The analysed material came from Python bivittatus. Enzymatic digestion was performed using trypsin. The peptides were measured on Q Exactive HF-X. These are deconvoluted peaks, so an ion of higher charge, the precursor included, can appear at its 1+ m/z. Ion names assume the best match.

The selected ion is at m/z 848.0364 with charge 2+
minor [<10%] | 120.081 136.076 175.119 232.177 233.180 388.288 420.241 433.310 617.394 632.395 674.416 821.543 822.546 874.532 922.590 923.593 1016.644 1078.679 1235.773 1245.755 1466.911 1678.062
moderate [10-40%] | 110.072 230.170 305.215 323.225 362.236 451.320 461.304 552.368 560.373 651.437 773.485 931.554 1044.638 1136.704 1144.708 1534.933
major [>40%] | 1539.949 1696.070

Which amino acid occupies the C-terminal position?
The residue is lysine (K).

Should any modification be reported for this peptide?
Yes. Reportable: a TMTpro tag on the N-terminus and a TMTpro tag on K12.

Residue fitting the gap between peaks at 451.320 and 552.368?
It works out to 101.048, which fits threonine (T) (residue mass 101.048).

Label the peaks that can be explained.
451.320 → y1
552.368 → y2
651.437 → y3
821.543 → y5
922.590 → y6
1078.679 → y8
362.236 → b1
461.304 → b2
560.373 → b3
617.394 → b4
674.416 → b5
773.485 → b6
874.532 → b7
931.554 → b8
1044.638 → b9
433.310 → a2
1016.644 → a9
305.215 → cleaved tag

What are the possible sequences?
(tmtpro)-GVVGGVTGIVTK(tmtpro)
Confidence: 0.99